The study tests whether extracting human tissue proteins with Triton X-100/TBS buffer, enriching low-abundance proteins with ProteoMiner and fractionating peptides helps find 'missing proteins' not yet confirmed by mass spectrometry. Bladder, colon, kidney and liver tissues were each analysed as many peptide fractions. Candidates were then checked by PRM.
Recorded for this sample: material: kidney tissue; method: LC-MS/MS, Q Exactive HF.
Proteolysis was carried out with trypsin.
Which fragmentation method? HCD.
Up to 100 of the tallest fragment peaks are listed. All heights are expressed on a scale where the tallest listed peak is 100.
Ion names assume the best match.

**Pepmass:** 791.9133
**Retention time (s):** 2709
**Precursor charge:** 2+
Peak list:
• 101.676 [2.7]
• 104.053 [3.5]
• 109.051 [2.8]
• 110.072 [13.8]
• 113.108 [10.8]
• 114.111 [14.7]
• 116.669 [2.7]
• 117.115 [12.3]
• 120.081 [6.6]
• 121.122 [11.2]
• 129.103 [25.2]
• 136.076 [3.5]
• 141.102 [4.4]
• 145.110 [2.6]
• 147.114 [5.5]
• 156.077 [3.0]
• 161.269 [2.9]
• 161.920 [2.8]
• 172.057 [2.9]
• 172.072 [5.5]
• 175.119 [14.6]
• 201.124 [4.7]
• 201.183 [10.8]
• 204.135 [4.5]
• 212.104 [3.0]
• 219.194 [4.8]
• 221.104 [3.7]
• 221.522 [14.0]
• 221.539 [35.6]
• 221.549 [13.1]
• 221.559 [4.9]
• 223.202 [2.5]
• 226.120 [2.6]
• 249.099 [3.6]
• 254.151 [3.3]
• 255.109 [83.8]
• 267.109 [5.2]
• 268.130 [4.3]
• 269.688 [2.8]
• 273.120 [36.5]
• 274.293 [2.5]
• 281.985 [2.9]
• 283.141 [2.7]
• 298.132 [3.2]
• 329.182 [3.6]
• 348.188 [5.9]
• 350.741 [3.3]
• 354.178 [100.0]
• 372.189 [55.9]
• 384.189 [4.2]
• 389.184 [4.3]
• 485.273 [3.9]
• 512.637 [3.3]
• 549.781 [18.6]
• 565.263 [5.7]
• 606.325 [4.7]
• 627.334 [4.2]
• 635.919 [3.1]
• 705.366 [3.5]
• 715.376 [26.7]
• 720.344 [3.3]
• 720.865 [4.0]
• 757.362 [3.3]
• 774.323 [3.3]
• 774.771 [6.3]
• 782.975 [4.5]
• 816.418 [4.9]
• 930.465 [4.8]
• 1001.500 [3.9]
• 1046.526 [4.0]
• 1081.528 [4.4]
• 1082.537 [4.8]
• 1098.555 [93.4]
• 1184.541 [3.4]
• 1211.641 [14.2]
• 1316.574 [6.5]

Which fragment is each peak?
129.103 (y1-H2O), 147.114 (y1), 172.072 (b2), 201.124 (internal-TV), 204.135 (y2), 255.109 (b3-H2O), 273.120 (b3), 283.141 (internal-PAN), 348.188 (y4), 354.178 (b4-H2O), 372.189 (b4), 384.189 (internal-PANT), 485.273 (b5), 549.781 (y12 2+), 606.325 (y13 2+), 715.376 (y8), 816.418 (y9), 930.465 (y10), 1001.500 (y11), 1081.528 (y12-NH3), 1082.537 (y12-NH3 isotope), 1098.555 (y12), 1211.641 (y13)

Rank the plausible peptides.
(carb)-GATVLPANTPGNVGSGK
Confidence in the match: 0.99

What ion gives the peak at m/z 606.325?
The signal at m/z 606.325 corresponds to y13 2+, namely the last 13 residues (LPANTPGNVGSGK), charge 2+.